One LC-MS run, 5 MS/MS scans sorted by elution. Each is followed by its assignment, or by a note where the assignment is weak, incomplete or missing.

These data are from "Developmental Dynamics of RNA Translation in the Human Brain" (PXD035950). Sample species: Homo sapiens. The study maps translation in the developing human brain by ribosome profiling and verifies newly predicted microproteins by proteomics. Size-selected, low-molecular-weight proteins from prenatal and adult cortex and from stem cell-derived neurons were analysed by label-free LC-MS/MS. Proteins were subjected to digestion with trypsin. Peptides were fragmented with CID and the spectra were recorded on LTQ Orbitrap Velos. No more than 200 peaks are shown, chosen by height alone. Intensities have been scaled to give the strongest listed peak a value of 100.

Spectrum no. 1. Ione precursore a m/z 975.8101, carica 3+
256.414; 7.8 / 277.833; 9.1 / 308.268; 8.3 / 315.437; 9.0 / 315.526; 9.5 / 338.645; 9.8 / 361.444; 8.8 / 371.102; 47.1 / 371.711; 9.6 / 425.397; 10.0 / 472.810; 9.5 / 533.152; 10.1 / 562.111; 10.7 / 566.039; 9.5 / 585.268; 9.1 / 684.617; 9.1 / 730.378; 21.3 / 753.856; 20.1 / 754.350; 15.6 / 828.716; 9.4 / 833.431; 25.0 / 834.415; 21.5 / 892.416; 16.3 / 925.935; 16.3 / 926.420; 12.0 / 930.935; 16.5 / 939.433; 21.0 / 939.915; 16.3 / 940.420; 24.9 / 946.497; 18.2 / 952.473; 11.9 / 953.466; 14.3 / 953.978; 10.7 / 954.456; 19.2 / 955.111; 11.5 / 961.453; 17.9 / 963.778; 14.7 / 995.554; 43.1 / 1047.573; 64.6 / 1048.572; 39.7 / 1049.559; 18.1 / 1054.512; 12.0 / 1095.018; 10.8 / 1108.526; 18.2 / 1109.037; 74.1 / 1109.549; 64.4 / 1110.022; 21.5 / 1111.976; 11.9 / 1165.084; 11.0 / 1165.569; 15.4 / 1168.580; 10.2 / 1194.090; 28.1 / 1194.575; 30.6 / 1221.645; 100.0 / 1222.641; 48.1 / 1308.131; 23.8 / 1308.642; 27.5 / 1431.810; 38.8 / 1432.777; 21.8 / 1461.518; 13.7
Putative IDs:
* YFDLGLPN(deam)RDQTDDQVTIDSALATQK | very weak, 20%
* YFDLGLPNRDQ(deam)TDDQVTIDSALATQK | very weak, 15%
* YFDLGLPNRDQTDDQ(deam)VTIDSALATQK | very weak, 15%
Localization is not certain.
What each peak is, taking the likeliest candidate: 833.431 y(8)+, 930.935 b(16)-H2O++, 939.915 b(16)++, 940.420 b(16)++ isotope, 946.497 y(9)+, 1047.573 y(10)+, 1048.572 y(10)+ isotope, 1109.037 y(20)++, 1165.569 y(21)++, 1194.090 y(22)++, 1308.131 y(24)++, 1308.642 y(24)++ isotope

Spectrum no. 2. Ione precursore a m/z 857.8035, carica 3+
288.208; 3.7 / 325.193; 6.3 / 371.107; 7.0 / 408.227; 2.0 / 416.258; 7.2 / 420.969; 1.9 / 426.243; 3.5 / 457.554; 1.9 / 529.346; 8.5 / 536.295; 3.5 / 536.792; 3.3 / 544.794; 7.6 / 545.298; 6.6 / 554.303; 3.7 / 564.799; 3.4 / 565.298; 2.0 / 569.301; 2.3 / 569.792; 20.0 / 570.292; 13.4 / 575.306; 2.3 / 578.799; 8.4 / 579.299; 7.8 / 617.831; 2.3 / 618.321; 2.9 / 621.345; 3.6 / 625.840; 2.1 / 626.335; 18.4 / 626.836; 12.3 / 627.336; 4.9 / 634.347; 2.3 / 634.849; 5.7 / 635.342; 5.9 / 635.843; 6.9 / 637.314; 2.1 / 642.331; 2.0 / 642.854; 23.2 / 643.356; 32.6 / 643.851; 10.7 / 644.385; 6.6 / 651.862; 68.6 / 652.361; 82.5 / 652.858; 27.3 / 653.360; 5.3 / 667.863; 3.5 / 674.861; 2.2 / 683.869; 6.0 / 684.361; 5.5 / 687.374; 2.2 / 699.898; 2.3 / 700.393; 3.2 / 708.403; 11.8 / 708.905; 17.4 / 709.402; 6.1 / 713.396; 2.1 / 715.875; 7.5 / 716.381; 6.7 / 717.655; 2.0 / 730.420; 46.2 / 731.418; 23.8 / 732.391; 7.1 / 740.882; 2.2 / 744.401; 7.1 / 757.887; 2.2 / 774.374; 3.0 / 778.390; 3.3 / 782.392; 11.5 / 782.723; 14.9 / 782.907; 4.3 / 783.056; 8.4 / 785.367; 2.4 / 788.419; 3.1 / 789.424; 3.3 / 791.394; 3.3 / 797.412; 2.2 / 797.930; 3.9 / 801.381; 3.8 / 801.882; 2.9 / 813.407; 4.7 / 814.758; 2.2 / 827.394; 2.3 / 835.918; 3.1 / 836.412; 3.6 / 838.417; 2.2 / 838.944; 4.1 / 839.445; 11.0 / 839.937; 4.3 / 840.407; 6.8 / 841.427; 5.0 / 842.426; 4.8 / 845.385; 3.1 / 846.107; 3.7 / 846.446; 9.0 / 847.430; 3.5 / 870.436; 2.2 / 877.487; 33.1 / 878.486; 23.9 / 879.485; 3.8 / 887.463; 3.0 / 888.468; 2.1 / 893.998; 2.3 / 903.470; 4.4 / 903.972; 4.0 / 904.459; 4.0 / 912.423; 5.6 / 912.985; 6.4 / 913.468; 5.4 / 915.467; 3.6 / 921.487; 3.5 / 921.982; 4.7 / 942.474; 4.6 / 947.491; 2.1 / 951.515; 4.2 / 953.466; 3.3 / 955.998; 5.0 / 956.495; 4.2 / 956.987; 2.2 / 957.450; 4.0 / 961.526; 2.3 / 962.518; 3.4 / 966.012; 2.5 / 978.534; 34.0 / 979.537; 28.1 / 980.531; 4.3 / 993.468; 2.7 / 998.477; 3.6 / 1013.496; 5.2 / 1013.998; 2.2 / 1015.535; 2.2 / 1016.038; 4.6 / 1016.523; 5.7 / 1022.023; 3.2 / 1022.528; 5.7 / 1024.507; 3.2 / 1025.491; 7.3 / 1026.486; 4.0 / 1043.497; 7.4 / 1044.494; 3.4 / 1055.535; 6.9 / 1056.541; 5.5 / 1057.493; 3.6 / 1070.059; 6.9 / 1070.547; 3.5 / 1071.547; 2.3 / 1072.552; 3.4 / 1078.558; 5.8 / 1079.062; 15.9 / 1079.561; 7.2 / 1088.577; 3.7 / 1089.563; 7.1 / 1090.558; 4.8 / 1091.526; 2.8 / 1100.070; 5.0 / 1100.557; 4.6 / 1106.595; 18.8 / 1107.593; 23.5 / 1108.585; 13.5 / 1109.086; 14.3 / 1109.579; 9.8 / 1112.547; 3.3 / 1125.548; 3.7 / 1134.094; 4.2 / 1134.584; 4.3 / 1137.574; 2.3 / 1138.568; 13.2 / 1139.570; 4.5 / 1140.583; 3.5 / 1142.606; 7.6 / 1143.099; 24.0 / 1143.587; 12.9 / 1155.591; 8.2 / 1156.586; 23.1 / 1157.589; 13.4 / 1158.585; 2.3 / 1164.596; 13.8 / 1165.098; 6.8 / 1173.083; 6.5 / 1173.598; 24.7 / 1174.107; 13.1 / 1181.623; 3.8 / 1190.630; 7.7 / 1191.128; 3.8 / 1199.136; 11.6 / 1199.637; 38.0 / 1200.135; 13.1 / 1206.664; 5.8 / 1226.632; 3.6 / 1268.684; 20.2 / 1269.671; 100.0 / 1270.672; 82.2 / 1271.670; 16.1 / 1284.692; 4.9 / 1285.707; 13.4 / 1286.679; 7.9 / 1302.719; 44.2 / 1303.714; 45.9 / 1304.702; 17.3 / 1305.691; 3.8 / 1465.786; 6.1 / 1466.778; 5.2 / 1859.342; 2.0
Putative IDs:
* LLEGEEN(deam)RITIPVQTFSNLQIR | strong, 90%
Formula: C113H187N31O37
What each peak is: 416.258 y(3)+, 529.346 y(4)+, 544.794 y(9)-H2O++, 545.298 y(9)-H2O++ isotope, 569.792 b(10)-H2O++, 570.292 b(10)-H2O++ isotope, 578.799 b(10)++, 579.299 b(10)++ isotope, 626.335 b(11)-H2O++, 626.836 b(11)-H2O++ isotope, 627.336 b(11)-H2O++ 2nd isotope, 635.342 b(11)++, 635.843 b(11)++ isotope, 642.854 y(11)-H2O++, 643.356 y(11)-NH3++, 651.862 y(11)++, 652.361 y(11)++ isotope, 652.858 y(11)++ 2nd isotope, 653.360 y(11)++ 3rd isotope, 674.861 b(12)-H2O++, 683.869 b(12)++, 699.898 y(12)-NH3++, 708.403 y(12)++, 708.905 y(12)++ isotope, 709.402 y(12)++ 2nd isotope, 713.396 y(6)-NH3+, 730.420 y(6)+, 731.418 y(6)+ isotope, 788.419 b(14)-H2O++, 838.944 b(15)-H2O++, 839.445 b(15)-NH3++, 877.487 y(7)+, 878.486 y(7)+ isotope, 879.485 y(7)+ 2nd isotope, 921.487 b(16)++, 921.982 b(16)++ isotope, 955.998 b(17)-H2O++, 956.495 b(17)-H2O++ isotope, 978.534 y(8)+, 979.537 y(8)+ isotope, 1022.023 b(18)++, 1022.528 b(18)++ isotope, 1055.535 b(9)+, 1056.541 b(9)+ isotope, 1070.059 b(19)-NH3++, 1078.558 b(19)++, 1088.577 y(9)-H2O+, 1089.563 y(9)-NH3+, 1090.558 y(9)-NH3+ isotope, 1100.070 y(19)-NH3++, 1106.595 y(9)+, 1107.593 y(9)+ isotope, 1134.094 b(20)-NH3++, 1138.568 b(10)-H2O+, 1139.570 b(10)-H2O+ isotope, 1140.583 b(10)-H2O+ 2nd isotope, 1142.606 b(20)++, 1156.586 b(10)+, 1157.589 b(10)+ isotope, 1158.585 b(10)+ 2nd isotope, 1164.596 y(20)-NH3++, 1165.098 y(20)-NH3++ isotope, 1190.630 b(21)-NH3++, 1191.128 b(21)-NH3++ isotope, 1199.136 b(21)++, 1269.671 b(11)+, 1270.672 b(11)+ isotope, 1271.670 b(11)+ 2nd isotope, 1284.692 y(11)-H2O+, 1302.719 y(11)+, 1303.714 y(11)+ isotope, 1465.786 b(13)+, 1466.778 b(13)+ isotope

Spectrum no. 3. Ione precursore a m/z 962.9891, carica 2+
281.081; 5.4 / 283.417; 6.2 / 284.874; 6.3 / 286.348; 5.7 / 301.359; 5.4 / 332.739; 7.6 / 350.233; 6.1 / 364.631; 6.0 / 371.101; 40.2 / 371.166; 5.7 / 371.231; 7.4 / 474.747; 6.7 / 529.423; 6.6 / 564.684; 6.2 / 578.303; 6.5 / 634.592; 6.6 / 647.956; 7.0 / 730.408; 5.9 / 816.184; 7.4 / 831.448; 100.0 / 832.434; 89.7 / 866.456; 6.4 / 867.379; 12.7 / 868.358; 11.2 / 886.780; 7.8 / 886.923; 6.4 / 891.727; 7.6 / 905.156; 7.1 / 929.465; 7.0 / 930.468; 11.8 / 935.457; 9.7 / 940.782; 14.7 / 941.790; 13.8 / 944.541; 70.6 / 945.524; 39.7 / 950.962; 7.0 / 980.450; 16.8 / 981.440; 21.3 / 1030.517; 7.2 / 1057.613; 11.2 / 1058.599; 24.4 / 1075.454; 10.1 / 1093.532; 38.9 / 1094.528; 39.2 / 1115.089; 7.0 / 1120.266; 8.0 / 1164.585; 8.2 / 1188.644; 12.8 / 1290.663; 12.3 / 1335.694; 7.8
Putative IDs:
* LAM(ox)Q(deam)EFMILPVGAANFR | weak, 60%
* LAMQ(deam)EFM(ox)ILPVGAANFR | very weak, 20%
Localization is not certain.
What each peak is, taking the likeliest candidate: 578.303 y(5)+, 831.448 y(8)+, 868.358 b(7)+, 944.541 y(9)+, 981.440 b(8)+, 1057.613 y(10)+, 1094.528 b(9)+, 1188.644 y(11)+, 1290.663 b(11)+

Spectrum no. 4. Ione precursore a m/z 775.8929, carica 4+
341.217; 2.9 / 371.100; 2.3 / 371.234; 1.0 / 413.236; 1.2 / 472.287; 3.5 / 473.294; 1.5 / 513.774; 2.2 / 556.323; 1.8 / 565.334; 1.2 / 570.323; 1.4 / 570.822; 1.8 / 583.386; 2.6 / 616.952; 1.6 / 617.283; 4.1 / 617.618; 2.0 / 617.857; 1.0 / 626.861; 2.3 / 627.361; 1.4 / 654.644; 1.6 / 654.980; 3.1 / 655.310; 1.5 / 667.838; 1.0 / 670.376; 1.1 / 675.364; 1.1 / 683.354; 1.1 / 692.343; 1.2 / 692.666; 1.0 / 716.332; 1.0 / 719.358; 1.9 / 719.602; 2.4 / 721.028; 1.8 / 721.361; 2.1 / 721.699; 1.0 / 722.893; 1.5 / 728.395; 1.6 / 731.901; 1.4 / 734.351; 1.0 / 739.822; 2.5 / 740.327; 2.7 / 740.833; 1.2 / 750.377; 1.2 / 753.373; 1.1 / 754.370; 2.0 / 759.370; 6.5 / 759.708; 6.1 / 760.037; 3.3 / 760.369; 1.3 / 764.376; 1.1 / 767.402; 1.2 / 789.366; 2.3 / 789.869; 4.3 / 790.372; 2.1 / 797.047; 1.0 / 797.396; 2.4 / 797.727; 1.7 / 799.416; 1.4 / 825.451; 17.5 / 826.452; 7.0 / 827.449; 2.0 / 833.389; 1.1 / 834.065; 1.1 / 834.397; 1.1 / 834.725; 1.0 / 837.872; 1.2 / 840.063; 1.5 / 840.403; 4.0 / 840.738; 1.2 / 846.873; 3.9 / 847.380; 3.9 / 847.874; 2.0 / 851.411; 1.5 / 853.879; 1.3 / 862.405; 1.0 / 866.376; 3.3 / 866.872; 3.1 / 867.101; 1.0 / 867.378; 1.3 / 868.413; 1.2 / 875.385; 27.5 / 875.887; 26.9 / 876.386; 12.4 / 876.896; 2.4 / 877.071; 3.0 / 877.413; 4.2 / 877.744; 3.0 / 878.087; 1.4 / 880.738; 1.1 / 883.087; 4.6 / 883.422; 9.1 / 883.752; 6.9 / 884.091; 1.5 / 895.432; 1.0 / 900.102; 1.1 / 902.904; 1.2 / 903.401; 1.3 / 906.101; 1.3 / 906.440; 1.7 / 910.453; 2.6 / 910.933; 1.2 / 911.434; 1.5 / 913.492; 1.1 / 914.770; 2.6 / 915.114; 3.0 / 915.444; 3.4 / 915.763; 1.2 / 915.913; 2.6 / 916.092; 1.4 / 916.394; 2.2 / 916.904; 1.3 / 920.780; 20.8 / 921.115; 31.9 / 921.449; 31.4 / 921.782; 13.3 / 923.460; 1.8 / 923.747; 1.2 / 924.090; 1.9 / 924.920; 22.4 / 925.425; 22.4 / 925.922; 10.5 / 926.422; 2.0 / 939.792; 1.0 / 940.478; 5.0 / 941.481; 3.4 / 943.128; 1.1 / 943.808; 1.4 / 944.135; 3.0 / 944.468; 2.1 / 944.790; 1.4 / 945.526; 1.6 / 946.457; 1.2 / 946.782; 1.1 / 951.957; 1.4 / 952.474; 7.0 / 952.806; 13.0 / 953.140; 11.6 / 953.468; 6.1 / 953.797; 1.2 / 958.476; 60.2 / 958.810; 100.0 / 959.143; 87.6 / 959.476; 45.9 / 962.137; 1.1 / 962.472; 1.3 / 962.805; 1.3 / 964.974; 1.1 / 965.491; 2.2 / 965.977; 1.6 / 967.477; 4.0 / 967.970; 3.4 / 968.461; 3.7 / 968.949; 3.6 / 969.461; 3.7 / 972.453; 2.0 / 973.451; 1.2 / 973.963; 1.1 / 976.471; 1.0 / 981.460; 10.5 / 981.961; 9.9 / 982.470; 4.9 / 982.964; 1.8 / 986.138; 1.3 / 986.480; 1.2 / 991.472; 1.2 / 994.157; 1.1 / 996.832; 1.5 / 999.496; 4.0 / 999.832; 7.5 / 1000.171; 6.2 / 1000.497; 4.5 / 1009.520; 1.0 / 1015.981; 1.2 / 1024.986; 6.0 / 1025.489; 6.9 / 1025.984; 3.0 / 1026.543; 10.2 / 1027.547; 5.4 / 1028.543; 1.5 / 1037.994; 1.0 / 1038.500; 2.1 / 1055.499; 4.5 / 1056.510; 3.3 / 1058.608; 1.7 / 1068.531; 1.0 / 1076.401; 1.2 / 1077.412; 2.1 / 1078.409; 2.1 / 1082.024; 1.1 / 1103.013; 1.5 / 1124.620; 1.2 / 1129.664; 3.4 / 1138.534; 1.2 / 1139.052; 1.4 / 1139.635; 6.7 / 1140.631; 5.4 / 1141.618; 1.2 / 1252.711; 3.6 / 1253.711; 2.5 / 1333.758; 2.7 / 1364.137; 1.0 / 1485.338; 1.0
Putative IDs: not identified

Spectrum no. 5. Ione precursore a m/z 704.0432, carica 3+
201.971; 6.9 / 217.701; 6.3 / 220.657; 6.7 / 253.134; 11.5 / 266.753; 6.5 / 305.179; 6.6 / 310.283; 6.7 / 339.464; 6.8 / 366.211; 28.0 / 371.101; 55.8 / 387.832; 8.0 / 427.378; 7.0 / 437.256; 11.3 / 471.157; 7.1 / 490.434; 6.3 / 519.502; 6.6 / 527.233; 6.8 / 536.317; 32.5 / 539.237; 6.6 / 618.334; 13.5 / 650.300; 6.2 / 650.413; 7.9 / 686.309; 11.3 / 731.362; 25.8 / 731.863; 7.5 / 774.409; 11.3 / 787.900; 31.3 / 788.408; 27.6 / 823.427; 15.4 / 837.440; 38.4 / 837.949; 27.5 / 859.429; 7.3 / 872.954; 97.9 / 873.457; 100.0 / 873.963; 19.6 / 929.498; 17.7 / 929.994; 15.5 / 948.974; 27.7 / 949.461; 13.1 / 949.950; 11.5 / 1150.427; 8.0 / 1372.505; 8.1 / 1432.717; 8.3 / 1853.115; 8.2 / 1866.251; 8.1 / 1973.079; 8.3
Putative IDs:
* GHSGFFPINYVEILVALPH | moderate, 80%
What each peak is: 253.134 y(2)+, 366.211 y(3)+, 437.256 y(4)+, 536.317 y(5)+, 731.362 b(13)++, 731.863 b(13)++ isotope, 787.900 b(14)++, 788.408 b(14)++ isotope, 837.440 b(15)++, 872.954 b(16)++, 873.457 b(16)++ isotope, 873.963 b(16)++ 2nd isotope, 929.498 b(17)++, 929.994 b(17)++ isotope